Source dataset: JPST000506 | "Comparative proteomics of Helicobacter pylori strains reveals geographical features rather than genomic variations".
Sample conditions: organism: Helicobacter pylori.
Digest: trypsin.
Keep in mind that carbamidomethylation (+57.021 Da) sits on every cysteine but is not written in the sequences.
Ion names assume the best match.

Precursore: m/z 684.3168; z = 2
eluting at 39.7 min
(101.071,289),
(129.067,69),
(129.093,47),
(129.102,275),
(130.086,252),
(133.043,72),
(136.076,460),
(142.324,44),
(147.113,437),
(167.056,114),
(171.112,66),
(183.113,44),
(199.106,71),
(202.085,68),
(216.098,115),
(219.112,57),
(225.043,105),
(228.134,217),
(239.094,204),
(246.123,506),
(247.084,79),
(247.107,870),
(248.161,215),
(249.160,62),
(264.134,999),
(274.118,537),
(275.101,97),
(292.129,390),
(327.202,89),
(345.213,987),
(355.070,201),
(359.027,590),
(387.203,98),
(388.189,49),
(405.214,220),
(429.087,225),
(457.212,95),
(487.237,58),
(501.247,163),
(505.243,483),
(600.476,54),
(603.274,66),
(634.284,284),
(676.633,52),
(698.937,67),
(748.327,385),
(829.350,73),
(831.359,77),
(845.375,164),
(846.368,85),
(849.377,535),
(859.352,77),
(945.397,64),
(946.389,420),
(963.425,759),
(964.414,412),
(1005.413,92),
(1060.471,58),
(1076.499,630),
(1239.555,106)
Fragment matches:
a1: 101.071
y1-H2O: 129.102
y1-NH3: 130.086
Imm-C(cam): 133.043
Imm-Y: 136.076
y1: 147.113
int PT-CO: 171.112
int PT: 199.106
int NT: 216.098
int LN: 228.134
y2: 248.161
a2: 264.134
b2-H2O: 274.118
b2-NH3: 275.101
b2: 292.129
y3-H2O: 327.202
y3: 345.213
b3-H2O: 387.203
b3-NH3: 388.189
b3: 405.214
y4-H2O: 487.237
b4-H2O: 501.247
y4: 505.243
b5-NH3: 603.274
y5: 634.284
y6: 748.327
y7-H2O: 831.359
b7-H2O: 845.375
b7-NH3: 846.368
y7: 849.377
y8-H2O: 945.397
y8-NH3: 946.389
y8: 963.425
b8-H2O: 1005.413
y9: 1076.499
y10: 1239.555
Best hit: QYLNTNECPTK
Posterior probability: 99%
Lower-ranked matches: none
Modified residues: only the fixed ones
Molecular formula: C57H90N16O21S
Monoisotopic mass: 1366.6187 Da
Precursor mass error: +0.2 ppm
Cleavages seen: 10 of 10
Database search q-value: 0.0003
Neutral mass: 1366.619 Da
Order not fixed by the main ion series: none